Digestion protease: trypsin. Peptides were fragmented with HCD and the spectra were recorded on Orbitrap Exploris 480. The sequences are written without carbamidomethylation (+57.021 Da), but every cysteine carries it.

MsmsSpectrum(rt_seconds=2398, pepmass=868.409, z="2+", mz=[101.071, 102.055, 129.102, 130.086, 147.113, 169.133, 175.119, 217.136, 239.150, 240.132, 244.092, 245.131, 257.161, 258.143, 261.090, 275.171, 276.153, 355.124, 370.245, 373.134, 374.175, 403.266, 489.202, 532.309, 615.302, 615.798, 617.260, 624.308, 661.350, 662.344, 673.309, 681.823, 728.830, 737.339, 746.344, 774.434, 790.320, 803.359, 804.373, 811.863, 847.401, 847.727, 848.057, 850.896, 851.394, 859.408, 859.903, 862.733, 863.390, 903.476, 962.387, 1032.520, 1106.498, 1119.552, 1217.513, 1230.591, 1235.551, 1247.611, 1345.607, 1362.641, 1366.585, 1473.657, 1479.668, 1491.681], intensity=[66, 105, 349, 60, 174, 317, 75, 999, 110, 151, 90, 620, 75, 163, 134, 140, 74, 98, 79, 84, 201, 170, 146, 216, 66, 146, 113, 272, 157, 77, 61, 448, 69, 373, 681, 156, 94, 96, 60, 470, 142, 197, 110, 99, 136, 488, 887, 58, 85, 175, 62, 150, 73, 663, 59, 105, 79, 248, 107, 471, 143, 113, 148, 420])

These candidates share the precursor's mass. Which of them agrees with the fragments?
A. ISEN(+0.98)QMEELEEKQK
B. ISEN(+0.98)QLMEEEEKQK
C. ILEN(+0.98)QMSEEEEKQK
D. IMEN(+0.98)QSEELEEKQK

D

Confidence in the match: secure, 99%
Peaks accounted for:
  147.113 y1
  275.171 y2
  403.266 y3
  532.309 y4
  661.350 y5
  774.434 y6
  903.476 y7
  1032.520 y8
  1119.552 y9
  1247.611 y10
  624.308 y10++
  1362.641 y11
  681.823 y11++
  1491.681 y12
  746.344 y12++
  811.863 y13++
  245.131 b2
  374.175 b3
  489.202 b4
  617.260 b5
  129.102 y1-H2O
  130.086 y1-NH3
  257.161 y2-H2O
  258.143 y2-NH3
  1230.591 y10-NH3
  615.302 y10-H2O++
  615.798 y10-NH3++
  1345.607 y11-NH3
  673.309 y11-NH3++
  1473.657 y12-H2O
  737.339 y12-H2O++
  217.136 a2
  859.408 prec-H2O++
  244.092 int N(+0.98)Q
  261.090 int ME
  355.124 int EN(+0.98)Q-H2O
  373.134 int EN(+0.98)Q
  101.071 immonium Q
  102.055 immonium E
  859.903 prec-H2O++ iso1